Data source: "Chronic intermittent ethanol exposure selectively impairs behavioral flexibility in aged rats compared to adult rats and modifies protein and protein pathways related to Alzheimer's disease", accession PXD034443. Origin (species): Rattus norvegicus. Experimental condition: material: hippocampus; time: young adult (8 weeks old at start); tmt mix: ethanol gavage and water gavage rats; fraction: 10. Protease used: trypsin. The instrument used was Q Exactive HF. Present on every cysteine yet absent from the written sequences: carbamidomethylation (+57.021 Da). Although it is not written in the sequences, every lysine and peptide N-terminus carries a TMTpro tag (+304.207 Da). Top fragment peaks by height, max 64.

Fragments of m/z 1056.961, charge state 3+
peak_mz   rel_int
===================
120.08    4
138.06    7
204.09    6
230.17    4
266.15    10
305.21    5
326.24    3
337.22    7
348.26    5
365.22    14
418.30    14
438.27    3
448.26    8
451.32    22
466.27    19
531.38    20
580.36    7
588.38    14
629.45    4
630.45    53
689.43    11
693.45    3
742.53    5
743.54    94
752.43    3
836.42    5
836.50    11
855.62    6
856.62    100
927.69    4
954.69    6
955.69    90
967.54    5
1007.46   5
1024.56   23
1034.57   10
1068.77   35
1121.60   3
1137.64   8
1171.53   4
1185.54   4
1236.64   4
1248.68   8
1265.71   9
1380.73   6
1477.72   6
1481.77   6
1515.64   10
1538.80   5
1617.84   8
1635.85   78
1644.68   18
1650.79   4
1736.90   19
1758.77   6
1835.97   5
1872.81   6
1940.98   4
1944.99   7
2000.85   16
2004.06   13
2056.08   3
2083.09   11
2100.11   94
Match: LLVILVIPPAVTPGTDQLGMFTHK (0.99)
Mods: only the fixed ones
Elemental formula: C136[13C]14H248N30[15N]4O37S
Backbone bonds with an ion: 22 of 23
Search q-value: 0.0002
Protein match: Chitinase domain-containing protein 1 (Chid1, A0JPQ9)
Protein positions: 221-244
Species: Rattus norvegicus
Order not shown by the fragments: P9-A10
What each peak is:
- 120.08: immonium F
- 266.15: internal PPA
- 305.21: intact tag
- 326.24: internal LVI
- 365.22: internal PPAV
- 418.30: b1
- 451.32: y1
- 466.27: internal PPAVT
- 531.38: b2
- 588.38: y2
- 630.45: b3
- 689.43: y3
- 743.54: b4
- 836.50: y4
- 856.62: b5
- 927.69: a6
- 955.69: b6
- 967.54: y5
- 1024.56: y6
- 1068.77: b7
- 1137.64: y7
- 1248.68: y8-17
- 1265.71: y8
- 1380.73: y9
- 1481.77: y10
- 1538.80: y11
- 1617.84: y12-18
- 1635.85: y12
- 1736.90: y13
- 1835.97: y14
- 2004.06: y16
- 2083.09: y17-18